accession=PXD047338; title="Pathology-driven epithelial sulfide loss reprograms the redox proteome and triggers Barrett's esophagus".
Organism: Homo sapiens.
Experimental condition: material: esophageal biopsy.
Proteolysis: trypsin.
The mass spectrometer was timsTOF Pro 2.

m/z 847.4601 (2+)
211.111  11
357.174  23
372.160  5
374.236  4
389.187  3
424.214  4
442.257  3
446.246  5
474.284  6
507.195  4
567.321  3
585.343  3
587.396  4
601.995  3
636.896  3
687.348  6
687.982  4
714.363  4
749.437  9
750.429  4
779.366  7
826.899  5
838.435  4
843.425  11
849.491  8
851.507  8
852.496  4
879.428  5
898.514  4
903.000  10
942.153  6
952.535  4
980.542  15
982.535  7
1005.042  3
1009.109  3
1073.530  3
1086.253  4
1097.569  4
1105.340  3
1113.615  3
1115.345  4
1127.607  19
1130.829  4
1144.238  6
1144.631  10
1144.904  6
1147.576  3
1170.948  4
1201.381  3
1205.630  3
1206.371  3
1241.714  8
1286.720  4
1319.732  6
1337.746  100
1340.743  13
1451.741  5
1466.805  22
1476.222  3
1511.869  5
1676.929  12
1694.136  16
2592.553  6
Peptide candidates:
1. NLEPLFETYLSVLR | probable
Calculated mass: 1692.9087 Da | Error: -1.8 ppm | Source protein: Keratin, type II cytoskeletal 4 (KRT4, P19013) | Location: 183-196 | Taxon: Homo sapiens | Measured neutral mass: 1692.906 Da | Residues the ladder does not order: N1-L2, P4-L5, T8-Y9, L10-R14
Ions assigned:
* 587.396 = y5
* 851.507 = y7
* 980.542 = y8
* 1127.607 = y9
* 1337.746 = y11
* 1466.805 = y12
* 357.174 = b3
* 567.321 = b5
* 843.425 = b7
* 1319.732 = y11-H2O
* 211.111 = b2-NH3